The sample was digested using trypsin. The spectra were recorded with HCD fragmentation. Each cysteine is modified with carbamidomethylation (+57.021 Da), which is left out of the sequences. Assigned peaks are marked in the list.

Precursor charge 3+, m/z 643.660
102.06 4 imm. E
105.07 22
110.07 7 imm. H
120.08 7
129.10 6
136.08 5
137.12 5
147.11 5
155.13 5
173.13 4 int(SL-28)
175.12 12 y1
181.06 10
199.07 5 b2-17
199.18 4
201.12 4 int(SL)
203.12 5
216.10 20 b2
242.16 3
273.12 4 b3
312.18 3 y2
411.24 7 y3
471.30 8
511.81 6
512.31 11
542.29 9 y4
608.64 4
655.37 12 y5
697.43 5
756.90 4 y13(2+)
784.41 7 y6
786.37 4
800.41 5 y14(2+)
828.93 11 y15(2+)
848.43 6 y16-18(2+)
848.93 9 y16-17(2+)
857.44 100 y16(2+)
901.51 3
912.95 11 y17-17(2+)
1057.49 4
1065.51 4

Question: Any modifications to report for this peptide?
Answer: No.

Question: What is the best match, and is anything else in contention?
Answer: SQGGSSLRDGSLELMVHR
Estimated confidence: 0.90